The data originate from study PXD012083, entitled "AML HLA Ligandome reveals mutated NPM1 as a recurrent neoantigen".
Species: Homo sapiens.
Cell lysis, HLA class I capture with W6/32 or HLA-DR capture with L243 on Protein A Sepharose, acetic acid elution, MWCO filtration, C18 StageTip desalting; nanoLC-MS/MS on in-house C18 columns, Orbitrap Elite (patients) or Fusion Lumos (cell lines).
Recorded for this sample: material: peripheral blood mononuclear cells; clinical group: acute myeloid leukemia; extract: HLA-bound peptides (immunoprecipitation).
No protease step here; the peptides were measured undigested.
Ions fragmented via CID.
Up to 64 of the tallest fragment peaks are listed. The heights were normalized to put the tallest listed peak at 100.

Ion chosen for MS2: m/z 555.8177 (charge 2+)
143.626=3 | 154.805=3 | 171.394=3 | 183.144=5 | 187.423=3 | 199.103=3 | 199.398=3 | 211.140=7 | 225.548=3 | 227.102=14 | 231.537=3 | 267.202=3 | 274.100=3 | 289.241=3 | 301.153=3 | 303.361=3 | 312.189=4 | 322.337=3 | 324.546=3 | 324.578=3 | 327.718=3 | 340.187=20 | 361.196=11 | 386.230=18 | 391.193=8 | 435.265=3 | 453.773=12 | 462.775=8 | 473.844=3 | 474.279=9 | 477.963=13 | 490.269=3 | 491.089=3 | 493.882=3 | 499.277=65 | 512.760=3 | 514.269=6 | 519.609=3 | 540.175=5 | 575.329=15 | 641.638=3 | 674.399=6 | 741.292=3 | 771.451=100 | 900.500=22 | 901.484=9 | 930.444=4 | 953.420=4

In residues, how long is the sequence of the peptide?
Residues: 9.

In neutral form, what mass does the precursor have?
1109.621 Da, calculated as (m/z − 1.00728) × 2.

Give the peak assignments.
211.140  b2
227.102  internal-PE
312.189  a3
340.187  b3
361.196  y2
386.230  y6++
453.773  b8++
474.279  y3
490.269  y8-H2O++
499.277  y8++
575.329  y4
674.399  y5
771.451  y6
900.500  y7

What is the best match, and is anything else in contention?
LPEPVTLRW
Estimated confidence: secure

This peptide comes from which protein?
HLA class I histocompatibility antigen, alpha chain E (HLA-E, P13747), residues 287 to 295.